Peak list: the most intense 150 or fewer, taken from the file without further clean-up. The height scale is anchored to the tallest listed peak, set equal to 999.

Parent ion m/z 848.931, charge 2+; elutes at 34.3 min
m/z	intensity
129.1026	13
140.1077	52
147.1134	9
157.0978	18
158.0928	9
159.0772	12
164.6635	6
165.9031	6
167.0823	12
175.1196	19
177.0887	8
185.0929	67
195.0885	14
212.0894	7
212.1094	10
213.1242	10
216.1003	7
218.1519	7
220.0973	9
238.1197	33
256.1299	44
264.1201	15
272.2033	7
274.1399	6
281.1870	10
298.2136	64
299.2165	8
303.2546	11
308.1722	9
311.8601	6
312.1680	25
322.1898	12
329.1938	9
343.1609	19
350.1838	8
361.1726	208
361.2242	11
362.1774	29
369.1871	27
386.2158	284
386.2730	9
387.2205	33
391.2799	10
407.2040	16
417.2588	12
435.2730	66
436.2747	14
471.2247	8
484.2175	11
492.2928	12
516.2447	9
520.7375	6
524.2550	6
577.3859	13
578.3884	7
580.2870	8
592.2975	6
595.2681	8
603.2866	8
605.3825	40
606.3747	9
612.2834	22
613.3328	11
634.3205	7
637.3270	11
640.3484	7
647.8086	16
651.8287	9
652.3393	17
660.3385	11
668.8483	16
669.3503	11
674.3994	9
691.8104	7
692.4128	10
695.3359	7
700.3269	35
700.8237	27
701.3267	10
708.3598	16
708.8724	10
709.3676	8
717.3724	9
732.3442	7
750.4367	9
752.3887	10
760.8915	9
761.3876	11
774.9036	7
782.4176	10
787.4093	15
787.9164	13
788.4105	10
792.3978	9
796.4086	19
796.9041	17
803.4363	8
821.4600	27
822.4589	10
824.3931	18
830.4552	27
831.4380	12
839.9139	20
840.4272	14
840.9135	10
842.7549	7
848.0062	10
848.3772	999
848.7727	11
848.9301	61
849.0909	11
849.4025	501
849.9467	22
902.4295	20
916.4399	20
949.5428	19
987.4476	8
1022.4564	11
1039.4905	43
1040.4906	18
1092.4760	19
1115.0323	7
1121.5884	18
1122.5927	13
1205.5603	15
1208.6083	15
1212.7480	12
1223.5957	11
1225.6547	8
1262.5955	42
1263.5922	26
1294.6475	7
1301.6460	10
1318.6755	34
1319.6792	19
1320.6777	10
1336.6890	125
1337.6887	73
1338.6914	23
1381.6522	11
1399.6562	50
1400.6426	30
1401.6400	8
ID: IK[Propionyl]HGLSEKGDSQPSAS
Confidence in the match: 0.90
PTMs: propionylation on K2
Chemical formula: C71H117N21O27
Theoretical neutral mass: 1695.8428 Da
Backbone bonds with an ion: 14 of 15
From protein: OCIA domain-containing protein 2 (OCIAD2, Q56VL3)
Protein positions: 139-154
Protein's organism: Homo sapiens
Observed mass: 1695.847 Da
Order not fixed by the main ion series: G9-D10
Ions assigned: y4 = 361.1726; b12 = 1336.6890; b12 isotope = 1337.6887; int. PS = 185.0929; b3 = 435.2730; b2 = 298.2136; p²⁺ = 848.9301; y14 = 1399.6562; int. PSA = 256.1299; y13 = 1262.5955; b5 = 605.3825; y14²⁺ = 700.3269; b12-H2O = 1318.6755; int. PSA-H2O = 238.1197; y4 isotope = 362.1774; b7 = 821.4600; y14²⁺ isotope = 700.8237; y13 isotope = 1263.5922; b12 2nd isotope = 1338.6914; p-H2O²⁺ = 839.9139; y11 = 1092.4760; b12-H2O isotope = 1319.6792; b15²⁺ = 796.4086; b8 = 949.5428; y4-H2O = 343.1609; b10 = 1121.5884; int. PS-CO = 157.0978; b15²⁺ isotope = 796.9041; b13-H2O²⁺ = 708.3598; b12²⁺ = 668.8483; y12 = 1205.5603; y3 = 264.1201; b11 = 1208.6083; b15-H2O²⁺ = 787.4093; int. HG = 195.0885; b3 isotope = 436.2747; p-NH3²⁺ = 840.4272; b10 isotope = 1122.5927; b15-H2O²⁺ isotope = 787.9164; a5 = 577.3859; b4 = 492.2928; b3-H2O = 417.2588; int. PS-H2O = 167.0823; int. K[Propionyl]H = 322.1898; y2-H2O = 159.0772; b12-NH3²⁺ = 660.3385; b14²⁺ isotope = 761.3876; b12²⁺ isotope = 669.3503; y14-H2O = 1381.6522; b2-NH3 = 281.1870; b6 = 692.4128; y14²⁺ 2nd isotope = 701.3267; b13-NH3²⁺ = 708.8724; b12-H2O 2nd isotope = 1320.6777; b14-NH3²⁺ = 752.3887; b7 isotope = 822.4589; y15²⁺ = 792.3978; b13²⁺ = 717.3724; int. HGL = 308.1722; b6-H2O = 674.3994; b14²⁺ = 760.8915; b7-H2O = 803.4363; y2 = 177.0887; y5-H2O = 471.2247; b2 isotope = 299.2165; y12²⁺ = 603.2866; b13-NH3²⁺ isotope = 709.3676; y10-H2O = 987.4476; y14-NH3²⁺ = 691.8104; int. SQ = 216.1003; a5 isotope = 578.3884

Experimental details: The sample is from Homo sapiens. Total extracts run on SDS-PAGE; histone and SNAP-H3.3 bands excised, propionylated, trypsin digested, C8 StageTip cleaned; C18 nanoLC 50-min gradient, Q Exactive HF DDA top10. Sample details: strain: U2OS; material: cells (histone gel bands from total extract). The digesting enzyme was trypsin. Instrument used: Q Exactive HF. Fragmentation used: HCD.